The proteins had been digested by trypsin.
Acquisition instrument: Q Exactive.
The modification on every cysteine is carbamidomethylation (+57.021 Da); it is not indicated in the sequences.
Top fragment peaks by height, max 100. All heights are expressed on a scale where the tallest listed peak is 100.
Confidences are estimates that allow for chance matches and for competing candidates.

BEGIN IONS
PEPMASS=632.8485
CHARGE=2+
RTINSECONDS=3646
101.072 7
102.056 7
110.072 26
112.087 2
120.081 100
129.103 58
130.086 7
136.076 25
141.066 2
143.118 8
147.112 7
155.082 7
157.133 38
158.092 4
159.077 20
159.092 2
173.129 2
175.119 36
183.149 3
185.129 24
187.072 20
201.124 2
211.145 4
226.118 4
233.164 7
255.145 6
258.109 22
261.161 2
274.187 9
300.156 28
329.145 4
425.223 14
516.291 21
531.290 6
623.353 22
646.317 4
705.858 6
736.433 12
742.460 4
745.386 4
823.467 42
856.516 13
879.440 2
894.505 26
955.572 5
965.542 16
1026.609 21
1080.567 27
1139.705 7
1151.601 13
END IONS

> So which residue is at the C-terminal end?
The residue is arginine (R).

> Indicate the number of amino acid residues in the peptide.
Peptide length = 12 residues.

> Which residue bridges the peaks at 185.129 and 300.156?
With a residue mass of 115.027, aspartate (D) matches the gap of 115.027.

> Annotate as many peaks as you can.
120.081	imm. F
823.467	y7
157.133	a2
175.119	y1
300.156	b3
1080.567	y10
894.505	y8
185.129	b2
623.353	y5
258.109	internal ADA
159.077	internal AS
187.072	internal AD
965.542	y9
1151.601	y11
736.433	y6
233.164	internal FI-28
329.145	internal ADAA
158.092	y1-17
141.066	internal AS-18
173.129	internal SI-28
261.161	internal FI
201.124	internal SI
112.087	imm. R-17

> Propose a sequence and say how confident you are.
IADAASISTFIR (almost certain)

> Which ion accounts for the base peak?
At m/z 120.081 the ion is imm. F, which denotes the immonium ion of phenylalanine.

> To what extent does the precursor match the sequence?
The calculated m/z comes out at 632.8484, for an error of +0.1 ppm.

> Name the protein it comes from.
HSR201 like protein (At4g15390, Q0WLD8), residues 174 to 185 (shared; other genes: 2).